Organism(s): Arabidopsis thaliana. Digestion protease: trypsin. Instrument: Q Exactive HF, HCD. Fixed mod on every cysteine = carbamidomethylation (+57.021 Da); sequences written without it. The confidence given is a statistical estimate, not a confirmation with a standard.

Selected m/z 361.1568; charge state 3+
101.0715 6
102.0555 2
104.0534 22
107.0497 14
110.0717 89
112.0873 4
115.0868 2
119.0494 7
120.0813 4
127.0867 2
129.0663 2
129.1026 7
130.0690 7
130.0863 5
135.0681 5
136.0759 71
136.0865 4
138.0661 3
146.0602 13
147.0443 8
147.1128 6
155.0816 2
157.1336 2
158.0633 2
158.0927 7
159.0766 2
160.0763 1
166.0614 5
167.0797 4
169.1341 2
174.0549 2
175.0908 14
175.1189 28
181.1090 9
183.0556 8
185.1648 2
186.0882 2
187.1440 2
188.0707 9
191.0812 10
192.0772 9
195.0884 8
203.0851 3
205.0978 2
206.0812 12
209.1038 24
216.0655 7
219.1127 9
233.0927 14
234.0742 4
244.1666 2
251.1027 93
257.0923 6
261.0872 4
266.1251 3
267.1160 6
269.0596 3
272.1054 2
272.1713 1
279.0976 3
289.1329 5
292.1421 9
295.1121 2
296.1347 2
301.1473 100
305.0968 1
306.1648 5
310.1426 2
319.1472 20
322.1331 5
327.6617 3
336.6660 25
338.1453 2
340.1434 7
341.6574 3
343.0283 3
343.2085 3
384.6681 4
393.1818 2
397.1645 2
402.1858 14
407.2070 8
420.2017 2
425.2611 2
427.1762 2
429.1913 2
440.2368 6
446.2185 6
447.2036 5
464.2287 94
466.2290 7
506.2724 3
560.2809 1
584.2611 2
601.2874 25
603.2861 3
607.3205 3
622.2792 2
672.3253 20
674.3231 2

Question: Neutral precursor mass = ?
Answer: By the relation M = (m/z − 1.00728) × 3, M is 1080.449 Da.

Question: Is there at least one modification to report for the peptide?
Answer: No modification to report.

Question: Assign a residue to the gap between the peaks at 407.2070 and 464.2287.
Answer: Gap 57.0217: glycine (G), residue mass 57.0215.

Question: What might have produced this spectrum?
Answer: DYMAHGTMR 99%

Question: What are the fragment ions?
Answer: 301.1473 y5²⁺, 464.2287 y4, 251.1027 a2, 110.0717 imm(H), 136.0759 imm(Y), 175.1189 y1, 336.6660 y6²⁺, 601.2874 y5, 209.1038 internal AH, 104.0534 imm(M), 672.3253 y6, 402.1858 y7²⁺, 175.0908 internal MA-CO, 292.1421 y5-H2O²⁺, 181.1090 internal AH-CO, 407.2070 y3, 195.0884 internal HG, 340.1434 internal MAH, 158.0927 y1-NH3, 267.1160 internal YM-CO, 446.2185 y4-H2O, 289.1329 y2-NH3, 447.2036 y4-NH3, 112.0873 imm(R-NH3), 261.0872 b2-H2O, 327.6617 y6-H2O²⁺, 266.1251 internal AHG, 203.0851 internal MA, 279.0976 b2, 295.1121 internal YM, 393.1818 y7-H2O²⁺, 584.2611 y5-NH3, 159.0766 internal GT, 427.1762 internal HGTM, 296.1347 internal HGT, 397.1645 internal MAHG

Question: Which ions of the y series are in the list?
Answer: y1, y3, y4, y5, y6 and y7.

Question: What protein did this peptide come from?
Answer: Receptor-like protein kinase FERONIA (FER, Q9SCZ4), residues 611 to 619; the same sequence is also encoded elsewhere (other genes: 5).

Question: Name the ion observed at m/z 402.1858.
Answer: m/z 402.1858 is identified as y7²⁺, representing the last 7 residues (MAHGTMR), charge 2+.

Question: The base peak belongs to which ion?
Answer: At m/z 301.1473 the ion is y5²⁺, which denotes the last 5 residues (HGTMR), charge 2+.